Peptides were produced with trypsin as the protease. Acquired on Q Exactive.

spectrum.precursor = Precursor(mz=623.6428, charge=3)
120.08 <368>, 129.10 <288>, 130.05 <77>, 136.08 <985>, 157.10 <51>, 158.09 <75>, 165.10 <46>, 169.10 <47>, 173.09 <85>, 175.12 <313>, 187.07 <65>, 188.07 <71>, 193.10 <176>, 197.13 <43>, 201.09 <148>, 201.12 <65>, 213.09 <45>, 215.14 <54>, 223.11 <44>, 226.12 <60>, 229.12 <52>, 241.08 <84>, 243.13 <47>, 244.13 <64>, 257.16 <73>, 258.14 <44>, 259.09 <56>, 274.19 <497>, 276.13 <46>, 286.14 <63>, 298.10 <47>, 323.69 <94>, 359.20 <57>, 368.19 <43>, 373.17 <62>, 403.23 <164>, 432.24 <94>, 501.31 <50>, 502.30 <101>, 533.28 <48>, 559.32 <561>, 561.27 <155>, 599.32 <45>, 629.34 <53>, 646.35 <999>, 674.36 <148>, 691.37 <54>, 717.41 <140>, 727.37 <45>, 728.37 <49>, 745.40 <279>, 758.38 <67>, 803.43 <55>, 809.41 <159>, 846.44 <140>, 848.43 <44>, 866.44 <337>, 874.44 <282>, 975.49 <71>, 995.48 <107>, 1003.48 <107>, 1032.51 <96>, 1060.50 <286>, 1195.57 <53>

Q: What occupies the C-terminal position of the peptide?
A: Arginine, symbol R.

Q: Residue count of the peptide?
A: The peptide has 16 residues.

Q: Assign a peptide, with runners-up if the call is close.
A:
- FQRELAEEGYSGVEVR (very strong, 99%)

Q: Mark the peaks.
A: y6 (646.35), immonium Y (136.08), y5 (559.32), y2 (274.19), immonium F (120.08), y8 (866.44), y1 (175.12), GV-CO internal (129.10), b9 (1060.50), b7 (874.44), b6 (745.40), y3 (403.23), y7 (809.41), b4 (561.27), b5 (674.36), AE internal (201.09), a6 (717.41), a7 (846.44), b8 (1003.48), y9 (995.48), y4 (502.30), a9 (1032.51), b3 (432.24), AE-CO internal (173.09), y1-NH3 (158.09), y2-NH3 (257.16), a8 (975.49), EG internal (187.07), VE-CO internal (201.12), SGV internal (244.13), GVE internal (286.14), SGVE internal (373.17), SGV-H2O internal (226.12), EL-CO internal (215.14), VE internal (229.12), GV internal (157.10), b6-NH3 (728.37), a4 (533.28), EL internal (243.13), b2 (276.13), y8-H2O (848.43)

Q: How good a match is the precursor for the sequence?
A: That is an error of +0.1 ppm, since the calculated m/z is 623.6428.